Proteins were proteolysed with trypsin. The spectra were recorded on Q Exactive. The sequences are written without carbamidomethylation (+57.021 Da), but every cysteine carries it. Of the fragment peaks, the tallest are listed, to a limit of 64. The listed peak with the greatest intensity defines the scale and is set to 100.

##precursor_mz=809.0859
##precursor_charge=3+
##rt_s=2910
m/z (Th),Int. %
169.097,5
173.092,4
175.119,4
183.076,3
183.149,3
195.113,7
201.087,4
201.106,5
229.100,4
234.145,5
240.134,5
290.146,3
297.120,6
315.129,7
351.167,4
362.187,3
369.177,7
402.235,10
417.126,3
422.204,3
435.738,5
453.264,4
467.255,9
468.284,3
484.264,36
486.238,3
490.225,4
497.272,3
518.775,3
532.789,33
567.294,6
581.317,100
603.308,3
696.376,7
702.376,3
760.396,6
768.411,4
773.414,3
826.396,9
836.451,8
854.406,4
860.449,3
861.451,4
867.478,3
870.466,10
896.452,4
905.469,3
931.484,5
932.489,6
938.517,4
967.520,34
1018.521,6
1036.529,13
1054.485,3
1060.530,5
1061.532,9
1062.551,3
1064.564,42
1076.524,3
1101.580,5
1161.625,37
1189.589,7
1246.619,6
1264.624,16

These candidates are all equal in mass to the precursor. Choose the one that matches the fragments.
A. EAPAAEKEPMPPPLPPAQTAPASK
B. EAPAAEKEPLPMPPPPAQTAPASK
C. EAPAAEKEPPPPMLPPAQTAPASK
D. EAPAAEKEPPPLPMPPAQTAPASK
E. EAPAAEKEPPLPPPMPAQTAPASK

It's B: EAPAAEKEPLPMPPPPAQTAPASK.

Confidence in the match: 99%
Fragment ions: 234.145 = y2, 402.235 = y4, 702.376 = y7, 773.414 = y8, 870.466 = y9, 435.738 = y9^2, 967.520 = y10, 484.264 = y10^2, 1064.564 = y11, 532.789 = y11^2, 1161.625 = y12, 581.317 = y12^2, 201.087 = b2, 369.177 = b4, 826.396 = b8, 1036.529 = b10, 567.294 = b11^2, 1264.624 = b12, 183.076 = b2-H2O, 351.167 = b4-H2O, 422.204 = b5-H2O, 1018.521 = b10-H2O, 1246.619 = b12-H2O, 173.092 = a2, 169.097 = internal AP, 195.113 = internal PP, 201.106 = internal PM-CO, 229.100 = internal PM, 240.134 = internal APA, 468.284 = internal KEPL, 497.272 = internal PAAEK